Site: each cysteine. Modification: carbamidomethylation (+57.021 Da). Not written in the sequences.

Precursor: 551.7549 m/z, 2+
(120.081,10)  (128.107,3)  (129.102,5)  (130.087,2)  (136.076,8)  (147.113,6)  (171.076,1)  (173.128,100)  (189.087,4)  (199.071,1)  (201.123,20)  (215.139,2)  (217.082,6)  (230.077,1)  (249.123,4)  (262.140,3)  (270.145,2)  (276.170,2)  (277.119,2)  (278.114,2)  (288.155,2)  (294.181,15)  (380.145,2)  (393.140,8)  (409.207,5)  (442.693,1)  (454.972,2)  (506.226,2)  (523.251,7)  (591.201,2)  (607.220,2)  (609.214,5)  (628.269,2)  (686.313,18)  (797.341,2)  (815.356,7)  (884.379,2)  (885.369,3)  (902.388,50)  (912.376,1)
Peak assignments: 120.081 imm. F; 129.102 y1-H2O+; 130.087 y1-NH3+; 136.076 imm. Y; 147.113 y1+; 173.128 a2+; 189.087 internal SE-CO; 199.071 internal SE-H2O; 201.123 b2+; 217.082 internal SE; 230.077 internal NN(+0.98); 270.145 b3-H2O+; 276.170 y2-H2O+; 278.114 internal YN; 288.155 b3+; 294.181 y2+; 380.145 internal SEY; 393.140 internal YNN(+0.98); 409.207 y3+; 442.693 y7-H2O++; 506.226 y4-NH3+; 523.251 y4+; 686.313 y5+; 797.341 y6-H2O+; 815.356 y6+; 884.379 y7-H2O+; 885.369 y7-NH3+; 902.388 y7+
Hits:
1. SLSEYNN(+0.98)FK, 98%
Elemental formula: C49H71N11O18; Theoretical neutral mass: 1101.4979 Da; Error: -2.4 ppm; Matched intensity: 91%; Bonds covered: 7 of 8; Source protein: DNA-directed RNA polymerase II subunit RPB1 (POLR2A, P24928); Location: 759-767

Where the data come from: Sample source (organism): Homo sapiens. Peptides were generated by digestion with trypsin. Ions fragmented via HCD.